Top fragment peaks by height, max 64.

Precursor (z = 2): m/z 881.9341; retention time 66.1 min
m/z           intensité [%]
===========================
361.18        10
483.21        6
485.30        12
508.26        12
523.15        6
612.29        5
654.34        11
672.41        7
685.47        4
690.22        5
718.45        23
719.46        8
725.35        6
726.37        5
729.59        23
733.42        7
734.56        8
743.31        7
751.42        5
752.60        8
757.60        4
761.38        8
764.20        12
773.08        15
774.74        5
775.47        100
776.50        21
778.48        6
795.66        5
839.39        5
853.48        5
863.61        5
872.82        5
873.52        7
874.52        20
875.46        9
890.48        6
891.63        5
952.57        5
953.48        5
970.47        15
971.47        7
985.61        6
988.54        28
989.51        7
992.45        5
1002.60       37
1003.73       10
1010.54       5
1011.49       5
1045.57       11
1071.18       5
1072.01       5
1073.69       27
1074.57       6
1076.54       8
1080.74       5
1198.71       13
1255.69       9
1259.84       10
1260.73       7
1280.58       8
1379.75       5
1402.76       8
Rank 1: MSSPTWAQVGPLFGER
Probability correct: 99%
Modified residues: none
Elemental formula: C79H119N21O23S
Share of listed intensity explained: 68%
Cleavages seen: 10 of 15
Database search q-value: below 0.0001
Neutral mass: 1761.854 Da
Fragment assignments: 361.18 = y(3) | 508.26 = y(4) | 672.41 = b(6)-H2O | 690.22 = b(6) | 718.45 = y(6) | 719.46 = y(6) iso1 | 729.59 = y(13)^2+ | 733.42 = a(7) | 743.31 = b(7)-H2O | 761.38 = b(7) | 764.20 = y(14)-H2O^2+ | 773.08 = y(14)^2+ | 775.47 = y(7) | 776.50 = y(7) iso1 | 874.52 = y(8) | 875.46 = y(8) iso1 | 970.47 = b(9)-H2O | 985.61 = y(9)-NH3 | 988.54 = b(9) | 989.51 = b(9) iso1 | 1002.60 = y(9) | 1003.73 = y(9) iso1 | 1045.57 = b(10) | 1073.69 = y(10) | 1074.57 = y(10) iso1 | 1255.69 = b(12) | 1259.84 = y(11) | 1260.73 = y(11) iso1 | 1402.76 = b(13)

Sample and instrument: Biological source: Cutibacterium granulosum DSM 20700. The peptides result from digestion with trypsin. The instrument in this experiment was Orbitrap Fusion Lumos; ions were fragmented by CID. MS2 resolution: low (0.5 m/z tolerance).